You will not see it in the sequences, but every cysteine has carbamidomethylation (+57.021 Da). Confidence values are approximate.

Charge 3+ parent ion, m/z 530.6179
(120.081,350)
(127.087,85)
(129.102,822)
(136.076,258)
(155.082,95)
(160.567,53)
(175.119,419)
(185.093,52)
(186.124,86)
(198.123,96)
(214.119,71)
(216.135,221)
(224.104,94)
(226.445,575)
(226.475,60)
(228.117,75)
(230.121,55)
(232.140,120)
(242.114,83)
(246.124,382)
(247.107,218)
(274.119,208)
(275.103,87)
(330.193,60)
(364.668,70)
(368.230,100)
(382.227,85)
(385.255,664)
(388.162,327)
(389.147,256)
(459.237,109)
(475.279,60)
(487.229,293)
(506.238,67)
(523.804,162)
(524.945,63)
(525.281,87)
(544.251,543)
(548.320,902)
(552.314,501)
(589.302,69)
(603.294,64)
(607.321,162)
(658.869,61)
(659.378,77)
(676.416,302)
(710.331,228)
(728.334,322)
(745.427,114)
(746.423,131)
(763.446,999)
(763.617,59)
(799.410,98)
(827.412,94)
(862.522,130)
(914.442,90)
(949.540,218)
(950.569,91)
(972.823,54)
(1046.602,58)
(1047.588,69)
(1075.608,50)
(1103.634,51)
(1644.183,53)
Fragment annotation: none made
Likeliest peptide: unidentified
Observed mass: 1588.832 Da

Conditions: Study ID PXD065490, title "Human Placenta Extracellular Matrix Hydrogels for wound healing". Sample from Homo sapiens. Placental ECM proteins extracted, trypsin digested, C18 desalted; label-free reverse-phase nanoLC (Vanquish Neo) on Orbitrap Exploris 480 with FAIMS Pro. Conditions of this sample: material: decellularized placental extracellular matrix. The proteins underwent trypsin digestion. Run on Orbitrap Exploris 480.